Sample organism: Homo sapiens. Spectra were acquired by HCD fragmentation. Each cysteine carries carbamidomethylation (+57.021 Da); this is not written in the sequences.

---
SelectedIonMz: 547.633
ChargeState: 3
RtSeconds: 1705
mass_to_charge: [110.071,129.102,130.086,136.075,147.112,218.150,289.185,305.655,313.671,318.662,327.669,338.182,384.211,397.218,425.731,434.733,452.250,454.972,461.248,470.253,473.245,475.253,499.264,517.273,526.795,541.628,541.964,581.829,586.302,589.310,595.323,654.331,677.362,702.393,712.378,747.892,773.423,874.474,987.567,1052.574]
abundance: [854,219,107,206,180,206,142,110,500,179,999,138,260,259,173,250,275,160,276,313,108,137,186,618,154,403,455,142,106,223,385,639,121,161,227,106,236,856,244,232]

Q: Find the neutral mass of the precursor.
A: Mass (neutral) 1639.877 Da, computed as (m/z − 1.00728) × 3.

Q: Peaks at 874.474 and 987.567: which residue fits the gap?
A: Taking the difference yields 113.093, in agreement with leucine or isoleucine (L/I), residue mass 113.084.

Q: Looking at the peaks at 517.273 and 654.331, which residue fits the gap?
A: Observed 137.058, residue mass 137.059, matched to histidine (H).

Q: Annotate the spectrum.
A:
110.071 → H immonium
129.102 → y1-H2O
130.086 → y1-NH3
136.075 → Y immonium
147.112 → y1
218.150 → y2
289.185 → y3
318.662 → b6-H2O²⁺
327.669 → b6²⁺
384.211 → b7²⁺
425.731 → b8-H2O²⁺
434.733 → b8²⁺
452.250 → y4
461.248 → b9-H2O²⁺
470.253 → b9²⁺
499.264 → b5-H2O
517.273 → b5
526.795 → b10²⁺
541.628 → parent-H2O³⁺
541.964 → parent-NH3³⁺
589.310 → y5
595.323 → b11²⁺
654.331 → b6
702.393 → y6
712.378 → b13²⁺
747.892 → b14²⁺
773.423 → y7
874.474 → y8
987.567 → y9
1052.574 → b10

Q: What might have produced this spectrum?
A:
- RATSTHLTALHYAAK | 0.99